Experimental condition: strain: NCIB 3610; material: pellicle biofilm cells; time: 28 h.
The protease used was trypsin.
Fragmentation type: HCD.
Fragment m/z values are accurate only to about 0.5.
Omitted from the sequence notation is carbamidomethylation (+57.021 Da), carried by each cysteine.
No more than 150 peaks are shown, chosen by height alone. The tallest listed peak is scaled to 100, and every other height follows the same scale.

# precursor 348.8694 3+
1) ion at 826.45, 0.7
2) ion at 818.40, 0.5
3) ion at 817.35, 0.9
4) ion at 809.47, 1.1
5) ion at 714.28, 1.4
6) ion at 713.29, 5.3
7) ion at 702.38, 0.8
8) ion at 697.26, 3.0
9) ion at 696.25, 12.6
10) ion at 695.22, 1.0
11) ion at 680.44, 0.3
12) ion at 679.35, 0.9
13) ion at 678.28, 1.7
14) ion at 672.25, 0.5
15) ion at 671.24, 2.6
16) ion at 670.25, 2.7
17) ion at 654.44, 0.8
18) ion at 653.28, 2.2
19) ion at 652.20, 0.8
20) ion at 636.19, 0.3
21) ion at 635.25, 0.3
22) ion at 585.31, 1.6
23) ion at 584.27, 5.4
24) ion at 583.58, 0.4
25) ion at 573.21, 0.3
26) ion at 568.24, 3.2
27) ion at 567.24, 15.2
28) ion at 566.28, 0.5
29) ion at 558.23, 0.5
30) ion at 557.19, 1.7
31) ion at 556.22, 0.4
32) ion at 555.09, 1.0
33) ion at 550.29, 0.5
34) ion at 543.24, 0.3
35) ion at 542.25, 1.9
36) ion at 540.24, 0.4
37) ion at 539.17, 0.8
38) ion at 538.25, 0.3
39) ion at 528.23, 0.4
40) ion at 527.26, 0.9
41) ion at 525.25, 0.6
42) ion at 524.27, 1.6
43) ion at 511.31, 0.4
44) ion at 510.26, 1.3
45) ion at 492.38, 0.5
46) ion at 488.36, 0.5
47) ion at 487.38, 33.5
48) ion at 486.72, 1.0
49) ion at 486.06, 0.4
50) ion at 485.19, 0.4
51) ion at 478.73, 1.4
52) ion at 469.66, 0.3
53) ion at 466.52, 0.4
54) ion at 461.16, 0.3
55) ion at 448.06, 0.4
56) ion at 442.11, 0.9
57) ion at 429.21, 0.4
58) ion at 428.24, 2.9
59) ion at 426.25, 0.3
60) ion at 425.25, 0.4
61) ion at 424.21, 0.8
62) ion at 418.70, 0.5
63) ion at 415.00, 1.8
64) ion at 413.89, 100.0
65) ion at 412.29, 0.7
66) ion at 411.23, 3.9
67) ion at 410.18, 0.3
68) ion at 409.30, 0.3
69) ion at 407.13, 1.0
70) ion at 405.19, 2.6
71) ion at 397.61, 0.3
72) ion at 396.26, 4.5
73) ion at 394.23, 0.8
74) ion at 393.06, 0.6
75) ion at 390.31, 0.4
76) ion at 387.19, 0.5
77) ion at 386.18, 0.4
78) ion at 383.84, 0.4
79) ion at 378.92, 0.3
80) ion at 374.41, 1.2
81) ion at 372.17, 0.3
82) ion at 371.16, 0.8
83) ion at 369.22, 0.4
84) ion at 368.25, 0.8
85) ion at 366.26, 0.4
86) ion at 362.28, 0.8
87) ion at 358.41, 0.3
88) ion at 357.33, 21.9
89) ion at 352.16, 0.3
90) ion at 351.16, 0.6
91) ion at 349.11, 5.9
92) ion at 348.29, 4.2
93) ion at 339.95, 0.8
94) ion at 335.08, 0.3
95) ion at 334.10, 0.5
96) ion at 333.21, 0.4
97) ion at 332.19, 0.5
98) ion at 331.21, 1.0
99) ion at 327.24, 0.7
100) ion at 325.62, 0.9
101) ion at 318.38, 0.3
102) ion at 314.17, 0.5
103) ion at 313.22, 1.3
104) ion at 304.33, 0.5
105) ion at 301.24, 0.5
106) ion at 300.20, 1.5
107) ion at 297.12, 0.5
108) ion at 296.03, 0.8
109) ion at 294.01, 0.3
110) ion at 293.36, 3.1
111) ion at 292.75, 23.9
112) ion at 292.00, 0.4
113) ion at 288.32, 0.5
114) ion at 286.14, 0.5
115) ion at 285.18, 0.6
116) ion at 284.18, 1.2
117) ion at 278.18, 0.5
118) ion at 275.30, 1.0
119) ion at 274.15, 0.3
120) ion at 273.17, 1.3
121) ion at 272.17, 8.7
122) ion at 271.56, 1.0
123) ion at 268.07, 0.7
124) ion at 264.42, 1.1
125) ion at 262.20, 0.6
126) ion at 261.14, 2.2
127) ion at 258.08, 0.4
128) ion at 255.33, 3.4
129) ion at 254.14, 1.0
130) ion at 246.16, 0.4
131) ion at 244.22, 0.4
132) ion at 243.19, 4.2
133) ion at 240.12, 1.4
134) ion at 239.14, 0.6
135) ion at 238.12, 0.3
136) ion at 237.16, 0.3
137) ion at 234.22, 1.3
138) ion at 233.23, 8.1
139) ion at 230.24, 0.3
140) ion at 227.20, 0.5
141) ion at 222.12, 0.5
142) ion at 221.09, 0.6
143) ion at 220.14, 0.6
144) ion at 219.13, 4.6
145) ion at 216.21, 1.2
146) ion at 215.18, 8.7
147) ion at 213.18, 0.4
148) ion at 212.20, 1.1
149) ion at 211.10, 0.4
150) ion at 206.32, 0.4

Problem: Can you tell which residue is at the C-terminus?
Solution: Arginine, symbol R.

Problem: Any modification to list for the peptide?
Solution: No modification to report.

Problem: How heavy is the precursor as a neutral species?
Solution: Neutral mass = 3 × (m/z − 1.00728) = 1043.586 Da.

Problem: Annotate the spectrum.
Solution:
mz,ion
272.17,y2 +PR
428.24,y3 +R
584.27,y5 +GV
292.75,y5++
713.29,y6 +E
357.33,y6++
413.89,y7++ +L
487.38,y8++ +F
219.13,b2 +AF
411.23,y3-NH3
567.24,y5-NH3
412.29,y3-NH3 isotope
429.21,y3 isotope
568.24,y5-NH3 isotope
585.31,y5 isotope
714.28,y6 isotope

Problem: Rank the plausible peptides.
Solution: AFLEGVRPR, 99%

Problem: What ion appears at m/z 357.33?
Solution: For m/z 357.33, the assignment is y6++: the last 6 residues (EGVRPR), charge 2+.